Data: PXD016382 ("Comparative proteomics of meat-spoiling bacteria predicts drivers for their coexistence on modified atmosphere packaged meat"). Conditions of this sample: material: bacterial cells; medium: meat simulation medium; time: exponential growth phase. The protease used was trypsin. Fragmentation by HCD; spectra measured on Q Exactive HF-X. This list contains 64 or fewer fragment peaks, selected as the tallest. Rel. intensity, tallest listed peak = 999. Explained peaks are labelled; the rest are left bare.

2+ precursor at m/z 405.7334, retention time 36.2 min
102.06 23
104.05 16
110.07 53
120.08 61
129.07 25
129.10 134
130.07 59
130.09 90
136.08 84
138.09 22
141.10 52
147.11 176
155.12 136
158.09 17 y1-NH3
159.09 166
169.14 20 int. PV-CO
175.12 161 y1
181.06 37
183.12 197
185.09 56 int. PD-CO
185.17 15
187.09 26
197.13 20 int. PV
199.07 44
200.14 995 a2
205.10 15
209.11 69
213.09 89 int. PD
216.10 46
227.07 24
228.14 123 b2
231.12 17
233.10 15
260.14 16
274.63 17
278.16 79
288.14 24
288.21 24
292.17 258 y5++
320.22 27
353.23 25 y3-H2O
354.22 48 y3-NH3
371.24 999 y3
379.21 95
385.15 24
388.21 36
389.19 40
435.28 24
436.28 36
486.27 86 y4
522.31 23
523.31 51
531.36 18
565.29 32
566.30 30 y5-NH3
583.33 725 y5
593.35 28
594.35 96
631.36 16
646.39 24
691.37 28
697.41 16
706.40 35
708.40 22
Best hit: NLPDPVR
Estimated probability: 90%
Other possibilities: nothing close
Mods: none | Chemical formula: C35H59N11O11 | Calculated mass: 809.4396 Da | Bonds covered: 4 of 6 | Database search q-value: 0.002